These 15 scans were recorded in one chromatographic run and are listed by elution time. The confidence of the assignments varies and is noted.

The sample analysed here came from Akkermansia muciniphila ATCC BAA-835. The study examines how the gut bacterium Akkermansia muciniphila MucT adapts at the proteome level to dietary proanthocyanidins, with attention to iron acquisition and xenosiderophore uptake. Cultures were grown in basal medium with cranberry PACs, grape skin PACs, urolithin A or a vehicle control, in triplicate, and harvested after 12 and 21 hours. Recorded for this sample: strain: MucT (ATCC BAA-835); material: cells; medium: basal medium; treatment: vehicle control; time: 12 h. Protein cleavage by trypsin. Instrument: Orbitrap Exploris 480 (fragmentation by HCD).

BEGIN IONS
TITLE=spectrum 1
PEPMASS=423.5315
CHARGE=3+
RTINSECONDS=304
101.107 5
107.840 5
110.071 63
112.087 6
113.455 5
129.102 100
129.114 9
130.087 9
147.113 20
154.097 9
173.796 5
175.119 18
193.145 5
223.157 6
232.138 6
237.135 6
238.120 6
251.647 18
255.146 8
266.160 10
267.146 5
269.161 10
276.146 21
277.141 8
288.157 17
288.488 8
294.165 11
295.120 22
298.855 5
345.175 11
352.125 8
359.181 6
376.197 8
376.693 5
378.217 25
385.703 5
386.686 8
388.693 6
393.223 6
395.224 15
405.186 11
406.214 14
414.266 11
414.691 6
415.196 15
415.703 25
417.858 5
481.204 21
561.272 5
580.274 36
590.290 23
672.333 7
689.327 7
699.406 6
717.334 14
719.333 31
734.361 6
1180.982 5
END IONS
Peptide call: unknown
Neutral mass: 1267.573 Da

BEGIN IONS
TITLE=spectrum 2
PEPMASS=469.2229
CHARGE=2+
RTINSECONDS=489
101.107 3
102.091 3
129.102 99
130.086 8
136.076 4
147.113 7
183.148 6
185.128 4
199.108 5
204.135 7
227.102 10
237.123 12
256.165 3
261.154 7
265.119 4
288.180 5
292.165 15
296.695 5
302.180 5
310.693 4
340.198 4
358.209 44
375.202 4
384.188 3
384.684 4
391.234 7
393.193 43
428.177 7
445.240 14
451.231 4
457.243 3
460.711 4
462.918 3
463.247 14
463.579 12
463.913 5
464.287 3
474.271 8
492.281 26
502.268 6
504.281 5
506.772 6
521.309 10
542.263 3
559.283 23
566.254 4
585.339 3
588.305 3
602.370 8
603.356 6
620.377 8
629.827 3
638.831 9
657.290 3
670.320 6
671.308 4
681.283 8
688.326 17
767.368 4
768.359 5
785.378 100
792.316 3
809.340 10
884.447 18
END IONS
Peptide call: KQDDFER (confidence 75%); else none of these (confidence 25%)
Neutral mass: 936.431 Da
Annotation: 101.107 = a1 | 451.231 = y3 | 460.711 = p-NH3++ | 566.254 = y4 | 681.283 = y5 | 792.316 = y6-NH3 | 809.340 = y6
Apparently also in the isolation window: KTYKVPENSPGGK (3+, m/z 468.92): 147.113 = y1 | 204.135 = y2 | 261.154 = y3 | 358.209 = y4 | 445.240 = y5 | 521.309 = b4 | 559.283 = y6 | 620.377 = b5 | 688.326 = y7 | 785.378 = y8 | 884.447 = y9

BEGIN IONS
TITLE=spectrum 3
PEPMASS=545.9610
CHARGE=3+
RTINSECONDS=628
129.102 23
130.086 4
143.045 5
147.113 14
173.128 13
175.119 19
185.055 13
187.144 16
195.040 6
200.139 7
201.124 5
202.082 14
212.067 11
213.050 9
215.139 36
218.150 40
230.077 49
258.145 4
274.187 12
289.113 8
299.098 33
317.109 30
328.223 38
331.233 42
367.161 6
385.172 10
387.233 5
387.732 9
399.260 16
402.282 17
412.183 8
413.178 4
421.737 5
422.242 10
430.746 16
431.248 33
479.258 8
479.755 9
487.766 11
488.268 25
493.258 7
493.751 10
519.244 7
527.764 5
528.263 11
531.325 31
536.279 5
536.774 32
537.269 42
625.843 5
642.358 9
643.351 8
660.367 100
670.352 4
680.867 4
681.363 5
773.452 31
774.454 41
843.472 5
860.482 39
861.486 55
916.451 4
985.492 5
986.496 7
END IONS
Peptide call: no confident match
Neutral mass: 1634.861 Da

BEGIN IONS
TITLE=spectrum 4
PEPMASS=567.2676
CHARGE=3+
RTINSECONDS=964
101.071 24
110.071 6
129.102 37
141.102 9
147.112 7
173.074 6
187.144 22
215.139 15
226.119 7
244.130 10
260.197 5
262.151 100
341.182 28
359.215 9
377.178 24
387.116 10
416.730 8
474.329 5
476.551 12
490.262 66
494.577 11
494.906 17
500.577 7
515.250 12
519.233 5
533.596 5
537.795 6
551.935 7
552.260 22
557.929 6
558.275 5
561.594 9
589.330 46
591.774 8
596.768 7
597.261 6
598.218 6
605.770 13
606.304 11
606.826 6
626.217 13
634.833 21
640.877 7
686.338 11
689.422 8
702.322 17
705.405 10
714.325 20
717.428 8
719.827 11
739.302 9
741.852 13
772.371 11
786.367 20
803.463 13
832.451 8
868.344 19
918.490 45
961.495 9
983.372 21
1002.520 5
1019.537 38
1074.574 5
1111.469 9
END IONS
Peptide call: unidentified
Neutral mass: 1698.781 Da

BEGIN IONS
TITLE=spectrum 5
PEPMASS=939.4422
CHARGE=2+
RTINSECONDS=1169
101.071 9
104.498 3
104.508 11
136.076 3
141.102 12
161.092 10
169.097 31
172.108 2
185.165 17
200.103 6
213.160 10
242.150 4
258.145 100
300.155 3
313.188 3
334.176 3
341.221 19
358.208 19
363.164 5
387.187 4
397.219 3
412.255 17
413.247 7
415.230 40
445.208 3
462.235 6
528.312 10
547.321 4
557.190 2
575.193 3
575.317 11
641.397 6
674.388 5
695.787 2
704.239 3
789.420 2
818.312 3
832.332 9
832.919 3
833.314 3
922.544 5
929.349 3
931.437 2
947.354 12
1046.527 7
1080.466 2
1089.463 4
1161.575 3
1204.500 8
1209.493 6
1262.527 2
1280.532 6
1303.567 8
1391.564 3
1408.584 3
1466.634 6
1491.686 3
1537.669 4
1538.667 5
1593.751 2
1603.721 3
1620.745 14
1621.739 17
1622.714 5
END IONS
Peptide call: not identified
Neutral mass: 1876.870 Da
Several fragments fit a peptide of similar m/z: VIQAYVDKENGGSEEPAA (2+, m/z 938.95): 161.092 = y2 | 213.160 = b2 | 258.145 = y3 | 341.221 = b3 | 387.187 = y4 | 412.255 = b4 | 575.317 = b5 | 674.388 = b6

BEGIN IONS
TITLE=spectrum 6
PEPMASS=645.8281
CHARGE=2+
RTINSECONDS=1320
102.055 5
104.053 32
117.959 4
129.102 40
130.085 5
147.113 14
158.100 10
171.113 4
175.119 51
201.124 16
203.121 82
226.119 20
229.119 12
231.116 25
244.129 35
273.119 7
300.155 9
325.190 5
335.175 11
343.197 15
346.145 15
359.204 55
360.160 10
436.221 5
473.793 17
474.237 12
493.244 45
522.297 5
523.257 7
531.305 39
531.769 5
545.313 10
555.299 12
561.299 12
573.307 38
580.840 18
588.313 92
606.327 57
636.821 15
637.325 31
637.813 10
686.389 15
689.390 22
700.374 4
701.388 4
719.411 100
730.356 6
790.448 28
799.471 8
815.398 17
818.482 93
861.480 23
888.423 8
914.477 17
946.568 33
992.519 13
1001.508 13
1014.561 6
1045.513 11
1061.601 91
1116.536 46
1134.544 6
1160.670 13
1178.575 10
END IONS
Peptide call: DLMVDRSALDR (confidence 99%)
Modifications: none
Molecular formula: C52H91N17O19S
Mass error: +1.4 ppm
Species: Akkermansia muciniphila
Neutral mass: 1289.642 Da
Annotation: 104.053 = Imm-M | 175.119 = y1 | 201.124 = a2 | 229.119 = b2 | 273.119 = y2-NH3 | 300.155 = int ALD | 346.145 = int MVD | 359.204 = y6++ | 360.160 = b3 | 523.257 = y9-NH3++ | 531.769 = y9++ | 561.299 = y5 | 588.313 = y10++ | 636.821 = p-H2O++ | 700.374 = y6-NH3 | 730.356 = b6 | 815.398 = y7-NH3 | 888.423 = b8 | 914.477 = y8-NH3 | 1001.508 = b9 | 1045.513 = y9-NH3 | 1116.536 = b10

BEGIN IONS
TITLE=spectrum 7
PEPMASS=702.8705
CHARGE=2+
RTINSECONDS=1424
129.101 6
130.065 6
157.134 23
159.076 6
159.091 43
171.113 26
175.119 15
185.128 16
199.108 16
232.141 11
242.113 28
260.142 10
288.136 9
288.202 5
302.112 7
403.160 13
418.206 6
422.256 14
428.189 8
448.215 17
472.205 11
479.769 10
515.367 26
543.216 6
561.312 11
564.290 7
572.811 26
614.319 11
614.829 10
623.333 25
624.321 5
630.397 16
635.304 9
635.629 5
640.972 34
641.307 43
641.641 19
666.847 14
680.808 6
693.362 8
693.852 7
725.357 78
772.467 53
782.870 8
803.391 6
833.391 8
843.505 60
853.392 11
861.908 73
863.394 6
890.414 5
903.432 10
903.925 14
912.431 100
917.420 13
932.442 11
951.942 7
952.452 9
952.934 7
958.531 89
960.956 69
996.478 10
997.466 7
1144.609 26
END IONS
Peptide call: no confident match
Neutral mass: 1403.726 Da
Several fragments fit a peptide of similar m/z: ASTWDAAADKVIR (2+, m/z 702.37): 159.076 = b2 | 175.119 = y1 | 288.202 = y2 | 515.367 = y4 | 630.397 = y5 | 772.467 = y7 | 843.505 = y8 | 958.531 = y9 | 1144.609 = y10

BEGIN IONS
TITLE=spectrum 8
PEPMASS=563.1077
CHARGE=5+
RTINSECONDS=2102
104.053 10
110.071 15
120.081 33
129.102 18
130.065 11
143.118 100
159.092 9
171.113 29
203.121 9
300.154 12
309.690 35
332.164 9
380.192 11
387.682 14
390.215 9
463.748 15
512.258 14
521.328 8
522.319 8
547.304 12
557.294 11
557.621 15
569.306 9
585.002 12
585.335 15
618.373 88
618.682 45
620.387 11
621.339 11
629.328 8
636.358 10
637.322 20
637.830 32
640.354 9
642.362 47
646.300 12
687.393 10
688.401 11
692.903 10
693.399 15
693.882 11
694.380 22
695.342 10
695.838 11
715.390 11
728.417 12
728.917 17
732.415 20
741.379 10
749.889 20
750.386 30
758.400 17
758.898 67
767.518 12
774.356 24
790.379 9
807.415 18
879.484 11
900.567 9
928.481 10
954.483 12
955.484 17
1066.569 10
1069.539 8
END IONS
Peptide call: not identified
Neutral mass: 2810.502 Da
Several fragments fit a peptide of similar m/z: GIELHAWFNPFRAK (3+, m/z 562.64): 171.113 = b2 | 300.154 = b3 | 618.373 = y5 | 621.339 = b6 | 732.415 = y6 | 807.415 = b7 | 879.484 = y7 | 954.483 = b8

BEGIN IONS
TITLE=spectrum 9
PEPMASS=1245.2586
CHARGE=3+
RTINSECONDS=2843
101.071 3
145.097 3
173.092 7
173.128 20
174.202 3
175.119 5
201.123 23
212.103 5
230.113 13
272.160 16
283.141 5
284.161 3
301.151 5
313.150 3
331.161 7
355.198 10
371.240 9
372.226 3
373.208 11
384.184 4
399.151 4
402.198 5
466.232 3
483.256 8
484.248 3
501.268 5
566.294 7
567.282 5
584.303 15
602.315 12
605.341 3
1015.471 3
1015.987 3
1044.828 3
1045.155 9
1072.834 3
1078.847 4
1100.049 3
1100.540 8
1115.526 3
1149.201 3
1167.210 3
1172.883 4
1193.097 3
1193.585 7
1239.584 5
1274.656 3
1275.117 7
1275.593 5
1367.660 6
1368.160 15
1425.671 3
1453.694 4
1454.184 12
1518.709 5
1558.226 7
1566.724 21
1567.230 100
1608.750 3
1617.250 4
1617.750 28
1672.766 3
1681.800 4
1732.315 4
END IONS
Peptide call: unassigned
Neutral mass: 3732.754 Da

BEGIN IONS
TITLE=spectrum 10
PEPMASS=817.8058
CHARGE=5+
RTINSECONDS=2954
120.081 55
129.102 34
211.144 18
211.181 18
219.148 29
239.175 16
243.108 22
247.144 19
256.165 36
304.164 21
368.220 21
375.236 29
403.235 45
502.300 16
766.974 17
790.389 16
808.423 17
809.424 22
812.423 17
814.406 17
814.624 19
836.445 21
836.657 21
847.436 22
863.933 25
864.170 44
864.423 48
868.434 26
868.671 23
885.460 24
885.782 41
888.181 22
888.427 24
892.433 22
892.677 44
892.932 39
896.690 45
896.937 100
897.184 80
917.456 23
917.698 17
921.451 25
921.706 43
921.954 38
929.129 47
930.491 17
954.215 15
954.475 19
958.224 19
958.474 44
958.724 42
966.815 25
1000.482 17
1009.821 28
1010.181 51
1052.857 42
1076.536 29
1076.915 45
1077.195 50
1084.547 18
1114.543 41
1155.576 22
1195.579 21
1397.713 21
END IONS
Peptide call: no confident match
Neutral mass: 4083.993 Da

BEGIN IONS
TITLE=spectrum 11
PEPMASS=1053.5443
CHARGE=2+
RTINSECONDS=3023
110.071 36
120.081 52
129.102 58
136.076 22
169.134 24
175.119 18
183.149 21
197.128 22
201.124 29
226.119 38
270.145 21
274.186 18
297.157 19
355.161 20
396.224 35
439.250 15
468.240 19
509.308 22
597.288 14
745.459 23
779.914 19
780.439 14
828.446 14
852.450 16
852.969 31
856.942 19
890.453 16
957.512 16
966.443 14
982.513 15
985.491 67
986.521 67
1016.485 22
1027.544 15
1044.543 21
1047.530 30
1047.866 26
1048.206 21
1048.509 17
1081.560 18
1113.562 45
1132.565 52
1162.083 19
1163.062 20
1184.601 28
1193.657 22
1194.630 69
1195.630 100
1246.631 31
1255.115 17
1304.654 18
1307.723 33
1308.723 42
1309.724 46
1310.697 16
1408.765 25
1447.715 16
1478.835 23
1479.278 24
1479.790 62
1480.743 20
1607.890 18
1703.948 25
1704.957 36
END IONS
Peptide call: no confident match
Neutral mass: 2105.074 Da

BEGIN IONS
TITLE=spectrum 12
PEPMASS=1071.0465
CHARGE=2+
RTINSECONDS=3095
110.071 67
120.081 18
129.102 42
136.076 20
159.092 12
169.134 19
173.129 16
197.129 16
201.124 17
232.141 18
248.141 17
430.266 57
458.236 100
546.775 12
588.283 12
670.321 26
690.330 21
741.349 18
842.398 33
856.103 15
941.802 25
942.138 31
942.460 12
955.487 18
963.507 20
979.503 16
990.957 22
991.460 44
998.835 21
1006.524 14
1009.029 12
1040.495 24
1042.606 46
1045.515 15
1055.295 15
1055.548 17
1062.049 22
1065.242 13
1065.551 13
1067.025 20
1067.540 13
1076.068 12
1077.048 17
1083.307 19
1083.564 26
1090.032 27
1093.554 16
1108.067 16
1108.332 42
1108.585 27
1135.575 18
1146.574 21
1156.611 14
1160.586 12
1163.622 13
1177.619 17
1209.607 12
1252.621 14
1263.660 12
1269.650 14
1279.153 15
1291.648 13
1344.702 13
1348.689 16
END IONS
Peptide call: no confident match
Neutral mass: 2140.078 Da

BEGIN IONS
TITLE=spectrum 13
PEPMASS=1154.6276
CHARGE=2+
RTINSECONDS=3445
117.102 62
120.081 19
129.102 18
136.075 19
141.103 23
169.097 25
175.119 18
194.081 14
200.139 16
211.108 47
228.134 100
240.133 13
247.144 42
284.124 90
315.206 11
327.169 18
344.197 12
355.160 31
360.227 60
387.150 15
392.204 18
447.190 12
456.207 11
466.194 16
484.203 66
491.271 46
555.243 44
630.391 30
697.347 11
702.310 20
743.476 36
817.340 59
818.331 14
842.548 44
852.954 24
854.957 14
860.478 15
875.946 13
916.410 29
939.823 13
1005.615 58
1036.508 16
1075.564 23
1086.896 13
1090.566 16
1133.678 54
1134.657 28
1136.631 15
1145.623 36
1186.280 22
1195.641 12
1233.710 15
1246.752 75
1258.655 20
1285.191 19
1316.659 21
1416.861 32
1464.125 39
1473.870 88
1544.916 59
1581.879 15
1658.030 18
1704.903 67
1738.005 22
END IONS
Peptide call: VFIMLPGEYIGDIMQLVLEK (confidence 80%); else none of these (confidence 20%)
Neutral mass: 2307.241 Da
Annotation: 120.081 = Imm-F | 129.102 = y1-H2O | 136.075 = Imm-Y | 247.144 = b2 | 360.227 = b3 | 491.271 = b4 | 852.954 = y15++ | 860.478 = y7 | 1145.623 = y10 | 1704.903 = y15

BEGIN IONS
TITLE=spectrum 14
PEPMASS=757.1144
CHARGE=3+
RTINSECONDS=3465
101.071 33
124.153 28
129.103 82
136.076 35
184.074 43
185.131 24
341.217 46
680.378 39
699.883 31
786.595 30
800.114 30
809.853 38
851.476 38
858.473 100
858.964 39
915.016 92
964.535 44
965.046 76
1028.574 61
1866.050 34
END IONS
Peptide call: no reliable match
Neutral mass: 2268.321 Da

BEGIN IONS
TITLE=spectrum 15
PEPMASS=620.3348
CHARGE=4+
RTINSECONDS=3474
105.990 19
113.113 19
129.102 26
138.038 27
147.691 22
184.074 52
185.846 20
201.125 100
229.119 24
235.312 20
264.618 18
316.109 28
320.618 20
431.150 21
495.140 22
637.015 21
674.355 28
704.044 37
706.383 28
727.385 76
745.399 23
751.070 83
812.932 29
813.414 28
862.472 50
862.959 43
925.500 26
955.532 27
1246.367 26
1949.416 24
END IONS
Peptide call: none found
Neutral mass: 2477.310 Da